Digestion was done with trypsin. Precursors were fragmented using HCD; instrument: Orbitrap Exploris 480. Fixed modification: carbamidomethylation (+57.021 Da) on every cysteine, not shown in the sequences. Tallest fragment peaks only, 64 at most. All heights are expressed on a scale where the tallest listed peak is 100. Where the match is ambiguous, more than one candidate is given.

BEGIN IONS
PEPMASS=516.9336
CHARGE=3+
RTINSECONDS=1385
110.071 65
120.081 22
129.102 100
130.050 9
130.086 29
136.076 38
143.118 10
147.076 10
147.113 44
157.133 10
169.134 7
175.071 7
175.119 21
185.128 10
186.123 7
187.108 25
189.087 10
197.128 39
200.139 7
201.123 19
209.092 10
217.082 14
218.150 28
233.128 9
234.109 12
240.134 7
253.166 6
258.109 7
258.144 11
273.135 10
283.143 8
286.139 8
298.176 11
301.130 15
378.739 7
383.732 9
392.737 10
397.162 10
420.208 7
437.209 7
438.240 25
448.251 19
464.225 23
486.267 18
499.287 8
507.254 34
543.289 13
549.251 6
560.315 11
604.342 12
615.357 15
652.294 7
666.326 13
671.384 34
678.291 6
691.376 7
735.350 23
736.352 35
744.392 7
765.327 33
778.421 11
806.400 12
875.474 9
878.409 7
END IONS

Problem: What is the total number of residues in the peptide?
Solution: The peptide is 14 residues long.

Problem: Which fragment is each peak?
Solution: 147.11: y1; 218.15: y2; 420.21: y4; 549.25: y5; 678.29: y6; 765.33: y7; 878.41: y8; 186.12: b3(2+); 486.27: b4; 543.29: b5; 671.38: b6; 392.74: b7(2+); 666.33: b12(2+); 129.10: y1-H2O; 130.09: y1-NH3; 200.14: y2-H2O; 201.12: y2-NH3; 253.17: b2-NH3; 383.73: b7-H2O(2+)

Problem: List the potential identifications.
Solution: {"IRTDGKISEESDAK": "99%"}

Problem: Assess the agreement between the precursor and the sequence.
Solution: Theoretical m/z 516.9336; mass error -0.1 ppm.

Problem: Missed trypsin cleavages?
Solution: n = 2; after R2 and K6.

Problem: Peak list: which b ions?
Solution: b3, b4, b5, b6, b7 and b12.